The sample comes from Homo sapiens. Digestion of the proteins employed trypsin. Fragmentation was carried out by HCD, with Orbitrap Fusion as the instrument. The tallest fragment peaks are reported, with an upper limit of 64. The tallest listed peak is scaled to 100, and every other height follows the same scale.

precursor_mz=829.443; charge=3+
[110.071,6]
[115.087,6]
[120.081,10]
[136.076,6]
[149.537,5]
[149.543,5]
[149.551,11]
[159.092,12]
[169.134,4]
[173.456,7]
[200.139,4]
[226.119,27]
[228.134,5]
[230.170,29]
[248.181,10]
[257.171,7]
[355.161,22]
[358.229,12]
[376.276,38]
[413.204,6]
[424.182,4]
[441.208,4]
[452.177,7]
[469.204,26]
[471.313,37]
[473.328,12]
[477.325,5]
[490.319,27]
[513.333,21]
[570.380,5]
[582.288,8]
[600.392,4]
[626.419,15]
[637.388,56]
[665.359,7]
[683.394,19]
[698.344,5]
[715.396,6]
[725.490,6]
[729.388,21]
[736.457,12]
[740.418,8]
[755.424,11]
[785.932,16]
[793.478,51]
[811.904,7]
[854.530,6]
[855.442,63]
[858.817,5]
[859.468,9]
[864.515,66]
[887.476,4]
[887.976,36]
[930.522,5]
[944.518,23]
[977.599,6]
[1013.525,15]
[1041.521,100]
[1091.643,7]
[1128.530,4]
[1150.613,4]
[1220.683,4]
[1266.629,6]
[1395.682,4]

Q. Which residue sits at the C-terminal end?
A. K (lysine).

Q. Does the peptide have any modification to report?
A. Yes, report a TMT 6/10/11-plex tag on the N-terminus, deamidation on N4 and a TMT 6/10/11-plex tag on K18.

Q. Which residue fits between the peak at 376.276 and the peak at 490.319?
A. Here the gap is 114.043, a match for asparagine (N) with its residue mass of 114.043.

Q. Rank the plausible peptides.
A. [+229.1629]-QLPN[+0.9840]GDWPQENIAGVFNK[+229.1629] [0.98]

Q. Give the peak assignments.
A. 120.081 [immonium F], 159.092 [immonium W], 200.139 [int(NI-CO)], 226.119 [int(PQ)], 228.134 [int(NI)], 230.170 [tag ion], 355.161 [int(PQE)], 358.229 [b1], 376.276 [y1], 469.204 [int(PQEN)], 471.313 [b2], 490.319 [y2], 582.288 [int(PQENI)], 637.388 [y3], 683.394 [b4], 736.457 [y4], 740.418 [b5], 793.478 [y5], 855.442 [b6], 864.515 [y6], 977.599 [y7], 1013.525 [a7], 1041.521 [b7], 1091.643 [y8], 1220.683 [y9], 1266.629 [b9], 1395.682 [b10]

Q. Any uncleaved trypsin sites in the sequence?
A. Zero missed sites.

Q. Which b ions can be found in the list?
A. b1, b2, b4, b5, b6, b7, b9 and b10.

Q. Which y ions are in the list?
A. y1, y2, y3, y4, y5, y6, y7, y8 and y9.